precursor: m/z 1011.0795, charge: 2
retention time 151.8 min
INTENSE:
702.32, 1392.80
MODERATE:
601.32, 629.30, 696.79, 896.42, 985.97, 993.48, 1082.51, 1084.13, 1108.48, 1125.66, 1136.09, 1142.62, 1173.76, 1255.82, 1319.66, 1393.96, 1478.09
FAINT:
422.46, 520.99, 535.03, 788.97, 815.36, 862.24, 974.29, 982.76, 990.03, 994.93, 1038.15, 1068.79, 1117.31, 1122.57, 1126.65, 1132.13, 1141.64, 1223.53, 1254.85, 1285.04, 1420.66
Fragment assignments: {"y3 +PQK[+229.1629]": 601.32, "y4 +T": 702.32, "y8": 1125.66, "y11 +PAV": 1392.80, "y11(2+)": 696.79, "y13(2+) +AL": 788.97, "b6": 629.30, "b9 +PAV": 896.42, "b13": 1319.66, "b14 +T": 1420.66, "b10-NH3": 993.48, "y8 M+1": 1126.65, "y11 M+1": 1393.96}
Proposed sequence: DESLALPAVNPLVTPQK[+229.1629], probability 0.80
Measured neutral mass: 2020.144 Da

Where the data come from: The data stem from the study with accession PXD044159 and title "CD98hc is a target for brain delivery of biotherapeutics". Sample organism: Homo sapiens. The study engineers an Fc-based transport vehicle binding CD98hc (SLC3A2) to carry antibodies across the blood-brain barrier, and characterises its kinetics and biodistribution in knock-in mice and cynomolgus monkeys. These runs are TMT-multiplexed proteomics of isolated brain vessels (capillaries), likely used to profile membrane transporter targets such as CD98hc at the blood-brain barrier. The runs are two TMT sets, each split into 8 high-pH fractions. Proteolytic enzyme: trypsin. Instrument: Orbitrap Fusion; fragmentation: CID. Fragments were measured at unit resolution, so match them within 0.5 m/z.